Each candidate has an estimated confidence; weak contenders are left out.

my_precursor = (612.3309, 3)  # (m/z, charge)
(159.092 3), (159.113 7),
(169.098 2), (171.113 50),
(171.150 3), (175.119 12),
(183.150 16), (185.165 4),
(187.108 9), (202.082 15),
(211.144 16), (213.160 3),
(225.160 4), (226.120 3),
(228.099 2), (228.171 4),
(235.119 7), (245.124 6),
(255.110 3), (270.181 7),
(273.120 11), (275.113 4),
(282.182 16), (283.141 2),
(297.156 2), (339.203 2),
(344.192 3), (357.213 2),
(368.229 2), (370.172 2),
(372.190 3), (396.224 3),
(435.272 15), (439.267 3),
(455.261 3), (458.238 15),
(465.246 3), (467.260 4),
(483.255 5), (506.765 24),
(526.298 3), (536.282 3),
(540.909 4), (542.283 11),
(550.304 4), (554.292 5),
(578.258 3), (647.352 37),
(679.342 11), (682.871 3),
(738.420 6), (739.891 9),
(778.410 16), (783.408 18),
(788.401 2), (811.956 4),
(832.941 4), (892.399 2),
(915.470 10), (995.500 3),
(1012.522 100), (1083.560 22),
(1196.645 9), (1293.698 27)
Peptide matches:
- AVVSGGAPLAPHVEDFLR: secure, 99%
PTMs: none | Calculated monoisotopic mass: 1833.9737 Da | Error: -1.6 ppm | Species: Chlamydomonas reinhardtii | Observed mass: 1833.971 Da
Assignments: int VS-CO at 159.113, int AP at 169.098, b2 at 171.113, y1 at 175.119, int PL-CO at 183.150, int VS at 187.108, int SGG at 202.082, int PL at 211.144, int GAP at 226.120, int PH at 235.119, b3 at 270.181, int SGGA at 273.120, int APL at 282.182, int GGAP at 283.141, b4-H2O at 339.203, b4 at 357.213, b5-H2O at 396.224, y3 at 435.272, y7^2 at 458.238, y8^2 at 506.765, y4 at 550.304, int PHVED at 578.258, y11^2 at 647.352, y5 at 679.342, y12^2 at 682.871, y14^2 at 739.891, y6 at 778.410, y15^2 at 783.408, y16^2 at 832.941, y7 at 915.470, y8-NH3 at 995.500, y8 at 1012.522, y9 at 1083.560, y10 at 1196.645, y11 at 1293.698

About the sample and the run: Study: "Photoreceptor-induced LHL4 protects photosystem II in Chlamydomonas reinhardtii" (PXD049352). The analysed material came from Chlamydomonas reinhardtii. Mildly lysed cells crosslinked with DMTMM, thylakoids purified and separated by BN-PAGE; LHL4 bands excised, re-crosslinked, in-gel digested; 180 min LC gradient, Orbitrap Exploris 480, stepped HCD, charge 3-8. Proteins were proteolysed with trypsin. Instrument used: Orbitrap Exploris 480.